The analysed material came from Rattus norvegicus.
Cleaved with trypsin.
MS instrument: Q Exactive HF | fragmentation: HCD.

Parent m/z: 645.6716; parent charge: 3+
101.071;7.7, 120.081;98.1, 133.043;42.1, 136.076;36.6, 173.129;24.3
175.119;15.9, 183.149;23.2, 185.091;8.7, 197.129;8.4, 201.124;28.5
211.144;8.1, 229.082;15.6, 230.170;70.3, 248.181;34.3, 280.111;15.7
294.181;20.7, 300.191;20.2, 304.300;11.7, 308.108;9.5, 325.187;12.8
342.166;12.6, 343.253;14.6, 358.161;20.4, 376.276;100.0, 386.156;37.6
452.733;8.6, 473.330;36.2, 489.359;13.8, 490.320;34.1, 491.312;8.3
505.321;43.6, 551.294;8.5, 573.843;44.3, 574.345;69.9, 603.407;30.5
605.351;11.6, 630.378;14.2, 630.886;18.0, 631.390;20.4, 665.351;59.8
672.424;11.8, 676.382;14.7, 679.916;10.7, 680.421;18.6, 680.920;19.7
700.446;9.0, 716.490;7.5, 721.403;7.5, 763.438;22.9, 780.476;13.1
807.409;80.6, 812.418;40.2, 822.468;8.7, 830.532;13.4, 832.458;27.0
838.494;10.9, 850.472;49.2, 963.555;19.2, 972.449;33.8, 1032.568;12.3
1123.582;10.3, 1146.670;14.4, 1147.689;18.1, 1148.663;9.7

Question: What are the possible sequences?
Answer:
  (tmt)-LFLC(cam)SIC(cam)FC(cam)EK(tmt) (high, 99%)

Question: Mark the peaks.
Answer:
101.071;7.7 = none, 120.081;98.1 = imm F, 133.043;42.1 = imm C(cam), 136.076;36.6 = none, 173.129;24.3 = none
175.119;15.9 = none, 183.149;23.2 = none, 185.091;8.7 = none, 197.129;8.4 = none, 201.124;28.5 = none
211.144;8.1 = none, 229.082;15.6 = none, 230.170;70.3 = cleaved tag, 248.181;34.3 = none, 280.111;15.7 = none
294.181;20.7 = none, 300.191;20.2 = none, 304.300;11.7 = none, 308.108;9.5 = none, 325.187;12.8 = none
342.166;12.6 = none, 343.253;14.6 = b1, 358.161;20.4 = none, 376.276;100.0 = y1, 386.156;37.6 = none
452.733;8.6 = none, 473.330;36.2 = none, 489.359;13.8 = none, 490.320;34.1 = b2, 491.312;8.3 = none
505.321;43.6 = y2, 551.294;8.5 = none, 573.843;44.3 = none, 574.345;69.9 = none, 603.407;30.5 = b3
605.351;11.6 = none, 630.378;14.2 = none, 630.886;18.0 = none, 631.390;20.4 = none, 665.351;59.8 = y3
672.424;11.8 = none, 676.382;14.7 = none, 679.916;10.7 = none, 680.421;18.6 = none, 680.920;19.7 = none
700.446;9.0 = none, 716.490;7.5 = none, 721.403;7.5 = none, 763.438;22.9 = b4, 780.476;13.1 = none
807.409;80.6 = none, 812.418;40.2 = y4, 822.468;8.7 = none, 830.532;13.4 = none, 832.458;27.0 = b5-H2O
838.494;10.9 = none, 850.472;49.2 = b5, 963.555;19.2 = b6, 972.449;33.8 = y5, 1032.568;12.3 = none
1123.582;10.3 = b7, 1146.670;14.4 = none, 1147.689;18.1 = none, 1148.663;9.7 = none

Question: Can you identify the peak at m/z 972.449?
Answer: Peak m/z 972.449 -> y5: the last 5 residues (CFCEK), charge 1+.